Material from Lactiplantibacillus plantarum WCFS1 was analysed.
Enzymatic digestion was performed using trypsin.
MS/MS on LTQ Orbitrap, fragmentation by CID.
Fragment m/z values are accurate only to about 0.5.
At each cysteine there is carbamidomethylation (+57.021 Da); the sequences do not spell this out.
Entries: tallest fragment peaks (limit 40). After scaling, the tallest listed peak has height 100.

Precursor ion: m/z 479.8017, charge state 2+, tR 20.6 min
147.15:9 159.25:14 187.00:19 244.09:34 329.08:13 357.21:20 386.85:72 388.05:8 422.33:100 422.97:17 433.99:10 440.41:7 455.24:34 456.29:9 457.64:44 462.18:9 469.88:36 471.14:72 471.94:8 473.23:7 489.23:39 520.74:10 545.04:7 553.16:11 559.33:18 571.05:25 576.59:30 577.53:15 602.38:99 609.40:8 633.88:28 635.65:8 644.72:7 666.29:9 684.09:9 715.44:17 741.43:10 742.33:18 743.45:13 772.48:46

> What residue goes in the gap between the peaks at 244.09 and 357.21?
The gap is 113.12, which matches leucine or isoleucine (L/I), residue mass 113.08.

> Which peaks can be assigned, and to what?
y1 = 147.15 | b2 = 187.00 | b3 = 244.09 | a4 = 329.08 | b4 = 357.21 | y7²⁺ = 386.85 | y8²⁺ = 422.33 | precursor-H2O²⁺ = 471.14 | y4 = 489.23 | b6-H2O = 553.16 | y5 = 602.38 | b7-H2O = 666.29 | y6 = 715.44 | y7 = 772.48

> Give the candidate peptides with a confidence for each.
DAGLITLKK [firm]

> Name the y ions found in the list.
y1, y4, y5, y6, y7 and y8.

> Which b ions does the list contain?
b2, b3 and b4.